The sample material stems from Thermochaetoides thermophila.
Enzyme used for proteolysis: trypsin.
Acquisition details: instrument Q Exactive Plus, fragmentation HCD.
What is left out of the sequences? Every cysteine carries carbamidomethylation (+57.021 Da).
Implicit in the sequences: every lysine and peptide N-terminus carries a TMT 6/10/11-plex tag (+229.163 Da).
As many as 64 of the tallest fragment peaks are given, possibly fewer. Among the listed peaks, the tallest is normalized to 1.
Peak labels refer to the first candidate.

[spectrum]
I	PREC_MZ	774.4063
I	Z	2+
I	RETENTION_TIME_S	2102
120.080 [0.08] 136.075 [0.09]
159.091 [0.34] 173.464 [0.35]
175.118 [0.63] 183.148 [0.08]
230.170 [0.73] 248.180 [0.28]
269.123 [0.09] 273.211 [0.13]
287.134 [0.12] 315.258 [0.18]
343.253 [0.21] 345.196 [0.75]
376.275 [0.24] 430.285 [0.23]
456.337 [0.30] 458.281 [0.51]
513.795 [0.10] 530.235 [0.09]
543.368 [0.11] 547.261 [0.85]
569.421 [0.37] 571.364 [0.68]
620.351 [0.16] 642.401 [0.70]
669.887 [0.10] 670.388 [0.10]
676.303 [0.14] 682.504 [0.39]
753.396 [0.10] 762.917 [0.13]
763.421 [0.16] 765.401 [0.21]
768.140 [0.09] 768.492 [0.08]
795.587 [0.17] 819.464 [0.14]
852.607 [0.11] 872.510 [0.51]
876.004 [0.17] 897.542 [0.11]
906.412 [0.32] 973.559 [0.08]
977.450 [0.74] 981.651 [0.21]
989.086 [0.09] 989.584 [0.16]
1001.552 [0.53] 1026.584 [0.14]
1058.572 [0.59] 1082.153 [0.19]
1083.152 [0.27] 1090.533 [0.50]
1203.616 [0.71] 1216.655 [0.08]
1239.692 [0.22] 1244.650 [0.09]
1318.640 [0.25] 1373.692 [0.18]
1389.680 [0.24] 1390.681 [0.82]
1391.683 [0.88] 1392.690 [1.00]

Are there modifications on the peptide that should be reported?
No modifications to list.

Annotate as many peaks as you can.
y4 at 547.261; b1 at 345.196; y8 at 977.450; cleaved tag at 230.170; y10 at 1203.616; b4 at 642.401; b3 at 571.364; y1 at 175.118; b8 at 1058.572; b7 at 1001.552; b2 at 458.281; b6 at 872.510; y9 at 1090.533; immonium W at 159.091; y7 at 906.412; a2 at 430.285; p-18^2+ at 765.401; b10 at 1373.692; y5 at 676.303; y2-17 at 287.134; a3 at 543.368; b9 at 1244.650; y4-17 at 530.235; a9 at 1216.655; a7 at 973.559

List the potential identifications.
DLLAMVEGWER
Reliability: very strong

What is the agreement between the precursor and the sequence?
Taking 774.4081 as the calculated m/z, the error equals -2.3 ppm.